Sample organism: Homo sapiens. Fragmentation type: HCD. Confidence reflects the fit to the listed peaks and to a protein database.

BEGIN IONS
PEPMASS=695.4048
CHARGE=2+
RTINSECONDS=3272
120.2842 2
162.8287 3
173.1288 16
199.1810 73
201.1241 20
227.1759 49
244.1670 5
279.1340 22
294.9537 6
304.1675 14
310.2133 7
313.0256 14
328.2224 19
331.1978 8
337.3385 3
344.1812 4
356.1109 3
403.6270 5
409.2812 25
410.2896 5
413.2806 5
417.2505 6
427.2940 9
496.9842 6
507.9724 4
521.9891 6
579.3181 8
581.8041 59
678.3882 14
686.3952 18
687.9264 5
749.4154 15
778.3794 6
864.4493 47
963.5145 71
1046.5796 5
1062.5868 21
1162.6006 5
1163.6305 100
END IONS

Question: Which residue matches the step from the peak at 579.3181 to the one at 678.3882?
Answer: For a gap of 99.0701, the match is valine (V), with residue mass 99.0684.

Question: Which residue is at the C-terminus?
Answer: It is lysine (K).

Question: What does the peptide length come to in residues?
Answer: 13 residues.

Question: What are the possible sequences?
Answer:
  LITVVDAVTFSPK: 99%

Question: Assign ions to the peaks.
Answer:
- y11, 1163.63
- a2, 199.18
- y9, 963.51
- b2, 227.18
- y8, 864.45
- b4-H2O, 409.28
- y10, 1062.59
- int. TV, 201.12
- b3, 328.22
- precursor-H2O^2+, 686.40
- int. TV-CO, 173.13
- y7, 749.42
- y6, 678.39
- b4, 427.29
- y3, 331.20
- y5, 579.32
- b3-H2O, 310.21
- y2, 244.17

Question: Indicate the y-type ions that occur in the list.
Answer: y2, y3, y5, y6, y7, y8, y9, y10 and y11.

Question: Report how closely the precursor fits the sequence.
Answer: The deviation from the calculated m/z of 695.4030 is +2.5 ppm.

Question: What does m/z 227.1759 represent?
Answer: Ion b2 is the peak at m/z 227.1759: the first 2 residues (LI), charge 1+.

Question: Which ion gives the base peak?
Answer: That peak, m/z 1163.6305, is y11: the last 11 residues (TVVDAVTFSPK), charge 1+.